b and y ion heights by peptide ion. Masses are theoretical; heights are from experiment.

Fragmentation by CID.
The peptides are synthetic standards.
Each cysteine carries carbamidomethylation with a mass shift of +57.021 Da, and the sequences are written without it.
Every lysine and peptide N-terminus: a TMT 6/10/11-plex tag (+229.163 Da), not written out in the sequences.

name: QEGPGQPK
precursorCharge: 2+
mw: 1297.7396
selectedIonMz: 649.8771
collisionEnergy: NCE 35
MZ: [329.708,358.229,376.276,378.234,406.745,473.328,487.271,544.293,601.387,641.346,658.409,698.367,755.461,812.483,826.426,923.478,941.525]
y: [11,24,10,1,1,100,51,20,9,46,4,7,21,51,64,9,29]
assignment: ["y4++","b1","y1","y5++","y6++","y2","b2","b3","y3","b4","y4","b5","y5","y6","b6","b7","y7"]

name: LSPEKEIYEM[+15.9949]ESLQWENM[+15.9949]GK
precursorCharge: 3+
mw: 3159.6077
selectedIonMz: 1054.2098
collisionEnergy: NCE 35
MZ: [433.297,571.845,628.387,656.382,694.376,709.918,774.440,823.418,847.957,912.479,955.995,1009.497,1012.537,1013.640,1076.566,1137.556,1169.606,1234.127,1250.640,1253.124,1255.766,1291.148,1337.672,1364.666,1366.172,1393.177,1409.688,1466.715,1547.872]
y: [9,5,14,5,14,9,23,18,9,27,23,36,100,14,64,18,27,41,5,5,5,18,9,14,9,5,9,14,5]
assignment: ["y2","b6++","b7++","b4","y4","b8++","b9++","y5","b10++","b11++","b12++","y6","b13++","b5","b14++","y7","b15++","b16++","y8","y16++","b7","b17++","y9","b18++","y18++","b19++","y19++","y10","b9"]

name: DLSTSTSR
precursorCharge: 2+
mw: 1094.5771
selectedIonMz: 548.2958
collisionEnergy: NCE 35
MZ: [175.119,345.197,376.201,450.231,458.281,638.310,646.361,733.393,751.394,834.441,921.473]
y: [36,73,18,9,36,36,27,45,100,27,55]
assignment: ["y1","b1","y7++","y4","b2","y6","b4","b5","y7","b6","b7"]

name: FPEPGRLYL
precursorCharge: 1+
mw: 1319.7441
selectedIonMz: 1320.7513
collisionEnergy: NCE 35
MZ: [377.239,564.350,603.334,700.387,718.425,757.408,913.509,944.520,1026.593,1189.657]
y: [2,1,15,2,100,2,16,16,5,16]
assignment: ["b1","y4","b3","b4","y6","b5","b6","y8","b7","b8"]

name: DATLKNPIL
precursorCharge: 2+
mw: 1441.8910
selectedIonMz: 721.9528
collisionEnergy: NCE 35
MZ: [342.239,345.197,416.234,456.282,494.316,514.339,517.282,549.858,551.337,599.863,630.366,656.405,813.540,926.624,987.624,1027.671,1098.708,1101.667]
y: [1,11,12,1,18,2,5,13,51,43,6,100,6,4,5,6,10,8]
assignment: ["y3","b1","b2","y4","b5++","y7++","b3","y8++","b6++","b7++","b4","b8++","y5","y6","b5","y7","y8","b6"]

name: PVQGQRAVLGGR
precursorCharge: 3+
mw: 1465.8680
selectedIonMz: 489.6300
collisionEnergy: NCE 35
MZ: [175.119,201.627,232.140,251.161,286.679,289.162,364.730,402.246,426.291,428.759,448.269,457.270,501.314,521.299,533.322,554.350,570.833,572.352,589.864,611.371,618.375,646.885,728.453,739.430,966.568]
y: [21,3,3,3,5,17,12,43,47,13,49,31,33,13,30,38,20,62,35,20,47,100,2,9,1]
assignment: ["y1","y4++","y2","y5++","y6++","y3","y7++","y4","b2","y8++","b6++","y9++","y5","y10++","b8++","b3","y11++","y6","b9++","b4","b10++","b11++","y7","b5","b7"]

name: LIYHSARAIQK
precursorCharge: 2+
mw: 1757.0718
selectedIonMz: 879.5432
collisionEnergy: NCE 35
MZ: [343.254,376.276,422.250,456.338,457.768,458.301,501.816,504.334,535.819,570.346,571.338,617.418,619.402,627.880,651.878,688.456,691.909,708.420,756.461,843.493,844.557,914.530,915.594,1002.626,1070.631,1139.685,1141.668,1254.752,1302.748,1382.811,1415.832]
y: [56,52,1,71,11,2,3,35,5,15,8,19,68,9,20,44,30,36,51,33,22,11,29,66,19,74,12,32,100,48,52]
assignment: ["b1","y1","b5++","b2","b6++","y6++","y7++","y2","b7++","y8++","b8++","y3","b3","b9++","y9++","y4","b10++","y10++","b4","b5","y5","b6","y6","y7","b7","y8","b8","b9","y9","b10","y10"]

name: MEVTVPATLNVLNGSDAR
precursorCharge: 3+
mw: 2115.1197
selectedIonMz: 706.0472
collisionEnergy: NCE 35
MZ: [246.156,361.211,448.215,473.241,490.253,505.237,580.307,589.322,615.826,619.279,664.352,690.369,713.886,732.363,764.410,789.438,813.944,831.432,886.491,945.475,957.528,1058.559,1171.659,1327.696]
y: [11,11,6,3,5,27,5,6,8,42,47,23,6,68,2,100,8,14,3,24,8,6,5,2]
assignment: ["y2","b1","y4","y9++","b2","y5","y11++","b3","y12++","y6","y13++","b4","y14++","y7","y15++","b5","y16++","y8","b6","y9","b7","y10","b9","y13"]

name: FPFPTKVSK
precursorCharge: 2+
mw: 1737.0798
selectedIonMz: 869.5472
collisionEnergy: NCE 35
MZ: [376.276,377.239,460.321,463.308,474.291,559.371,562.376,588.863,621.360,632.905,638.397,681.431,681.913,819.460,919.634,1020.682,1117.734,1176.718,1264.803,1275.786,1361.856,1362.819]
y: [7,36,1,10,4,36,8,6,17,5,4,100,52,4,6,4,44,5,6,5,92,43]
assignment: ["y1","b1","y4++","y2","b2","y6++","y3","b6++","b3","y7++","b7++","y8++","b8++","b5","y4","y5","y6","b6","y7","b7","y8","b8"]

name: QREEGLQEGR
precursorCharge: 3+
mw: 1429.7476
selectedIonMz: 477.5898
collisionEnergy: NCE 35
MZ: [175.119,232.140,245.124,257.669,301.666,322.190,358.229,361.183,386.711,394.698,415.222,459.220,489.242,514.330,535.793,537.270,600.315,602.326,628.825,643.372,659.347,788.390,829.437,917.432]
y: [13,43,1,6,2,6,3,8,19,3,10,16,11,2,33,4,100,5,18,2,17,2,2,1]
assignment: ["y1","y2","y4++","b2++","y5++","b3++","b1","y3","b4++","y7++","b5++","y8++","y4","b2","b7++","y9++","b8++","y5","b9++","b3","y6","y7","b5","y8"]

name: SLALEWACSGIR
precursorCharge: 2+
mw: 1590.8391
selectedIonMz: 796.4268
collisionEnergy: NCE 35
MZ: [288.203,317.202,332.166,345.224,430.286,432.257,489.727,501.323,581.787,592.287,614.407,663.324,743.450,849.404,929.529,978.446,1000.567,1091.530,1160.597,1162.567,1247.629,1275.651,1304.651,1417.735]
y: [2,24,1,2,39,9,2,77,2,21,46,25,100,86,25,46,27,48,11,50,5,24,12,16]
assignment: ["y2","b1","y6++","y3","b2","y4","y8++","b3","y10++","y5","b4","y6","b5","y7","b6","y8","b7","y9","b8","y10","b9","y11","b10","b11"]